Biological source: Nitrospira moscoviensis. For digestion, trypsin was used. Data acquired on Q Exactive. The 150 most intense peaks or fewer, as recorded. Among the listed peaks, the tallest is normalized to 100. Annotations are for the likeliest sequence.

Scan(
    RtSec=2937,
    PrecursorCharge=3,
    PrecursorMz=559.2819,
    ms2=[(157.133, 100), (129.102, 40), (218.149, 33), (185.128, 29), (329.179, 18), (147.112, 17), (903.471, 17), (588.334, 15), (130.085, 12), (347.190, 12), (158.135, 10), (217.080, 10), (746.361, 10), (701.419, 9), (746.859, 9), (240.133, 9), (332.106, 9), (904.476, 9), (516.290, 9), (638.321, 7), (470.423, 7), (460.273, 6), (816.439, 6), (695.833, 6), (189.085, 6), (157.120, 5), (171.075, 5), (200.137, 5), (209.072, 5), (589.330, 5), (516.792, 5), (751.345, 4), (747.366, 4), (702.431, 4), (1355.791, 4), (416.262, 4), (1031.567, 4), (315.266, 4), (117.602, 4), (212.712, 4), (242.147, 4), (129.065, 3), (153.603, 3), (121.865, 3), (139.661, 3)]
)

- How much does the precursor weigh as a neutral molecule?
  Taking the proton mass 1.00728 off the m/z and then multiplying by 3 gives 1674.824 Da.

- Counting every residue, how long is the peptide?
  Residues: 16.

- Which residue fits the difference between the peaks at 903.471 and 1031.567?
  The spacing comes out at 128.096. That corresponds to lysine (K), residue mass 128.095.

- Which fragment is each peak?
  y1 147.112
y2 218.149
y3 347.190
y4 460.273
y6 588.334
y7 701.419
y8 816.439
y9 903.471
y10 1031.567
y10(2+) 516.290
y12(2+) 638.321
y13(2+) 695.833
y14(2+) 746.361
b2 185.128
y1-18 129.102
y1-17 130.085
y2-18 200.137
y3-18 329.179
a2 157.133
int. GA 129.065
int. TD-28 189.085
int. TD 217.080
int. LGA 242.147
int. TDD 332.106
a2 isotope 158.135
y10(2+) isotope 516.792
y14(2+) isotope 746.859
y14(2+) 2nd isotope 747.366
y9 isotope 904.476

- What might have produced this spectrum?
  ALTDDEKSDLGAIEAK - 99%

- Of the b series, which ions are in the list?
  b2.

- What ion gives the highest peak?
  The annotation at m/z 157.133 is a2, which stands for the first 2 residues (AL), charge 1+, minus CO.

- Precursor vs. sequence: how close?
  Calculation gives m/z 559.2843, hence an error of -4.4 ppm.